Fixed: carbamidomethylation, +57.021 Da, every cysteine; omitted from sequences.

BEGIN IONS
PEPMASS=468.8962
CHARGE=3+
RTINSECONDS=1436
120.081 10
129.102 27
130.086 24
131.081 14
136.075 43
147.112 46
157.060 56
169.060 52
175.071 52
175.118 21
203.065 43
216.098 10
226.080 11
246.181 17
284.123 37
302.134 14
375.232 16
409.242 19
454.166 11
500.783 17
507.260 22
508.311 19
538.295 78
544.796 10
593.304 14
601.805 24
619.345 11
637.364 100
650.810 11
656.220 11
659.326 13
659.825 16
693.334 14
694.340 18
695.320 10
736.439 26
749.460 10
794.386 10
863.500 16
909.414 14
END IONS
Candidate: SDDSHNIQVYVK
Conf.: 99%
Mods: none
Chemical formula: C60H93N17O22
Calculated mass: 1403.6681 Da
Mass error: -1.0 ppm
Taxon: Caenorhabditis elegans
Ion assignments: y1-H2O (129.102), y1-NH3 (130.086), Imm-Y (136.075), y1 (147.112), a2 (175.071), b2 (203.065), y2 (246.181), y6²⁺ (375.232), y3 (409.242), int DSHN (454.166), y8²⁺ (500.783), y4 (508.311), y10-NH3²⁺ (593.304), y10²⁺ (601.805), y5-NH3 (619.345), y11-NH3²⁺ (650.810), b6 (656.220), y11²⁺ (659.326), y11²⁺+i (659.825), y6 (749.460), y7 (863.500)

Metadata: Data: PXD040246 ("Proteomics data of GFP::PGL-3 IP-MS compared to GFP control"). Sample from Caenorhabditis elegans. Conditions of this sample: material: embryos; treatment: heat stress (26 °C); extract: GFP-Trap immunoprecipitation. enzyme=trypsin. Peptides were fragmented with HCD and the spectra were recorded on Orbitrap Exploris 480.